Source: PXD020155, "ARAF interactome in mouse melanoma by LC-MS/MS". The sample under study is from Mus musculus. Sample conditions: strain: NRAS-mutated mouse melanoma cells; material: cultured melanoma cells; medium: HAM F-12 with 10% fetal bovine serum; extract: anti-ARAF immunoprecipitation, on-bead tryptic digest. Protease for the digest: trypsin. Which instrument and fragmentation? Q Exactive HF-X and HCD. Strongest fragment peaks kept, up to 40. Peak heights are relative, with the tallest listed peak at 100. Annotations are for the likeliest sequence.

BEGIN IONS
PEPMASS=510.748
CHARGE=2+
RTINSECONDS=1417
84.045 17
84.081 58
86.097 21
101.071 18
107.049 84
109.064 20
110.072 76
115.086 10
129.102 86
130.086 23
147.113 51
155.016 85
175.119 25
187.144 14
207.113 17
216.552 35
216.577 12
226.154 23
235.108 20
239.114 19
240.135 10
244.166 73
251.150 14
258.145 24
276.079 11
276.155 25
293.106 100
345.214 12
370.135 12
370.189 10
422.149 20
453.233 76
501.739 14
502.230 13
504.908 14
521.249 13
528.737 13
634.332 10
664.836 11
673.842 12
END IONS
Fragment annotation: 453.233 = y8 2+ | 175.119 = y1 | 86.097 = Imm-L/I | 501.739 = precursor-H2O 2+ | 521.249 = y5 | 502.230 = precursor-NH3 2+ | 370.135 = b3-NH3 | 634.332 = y6
Assignment: DRDLAMGSR - 99%
Calculated monoisotopic mass: 1019.4818 Da
Share of listed intensity explained: 15%
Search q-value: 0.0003
Protein match: Coiled-coil domain-containing protein 9B (Ccdc9b, A3KGF9)
Protein positions: 294-302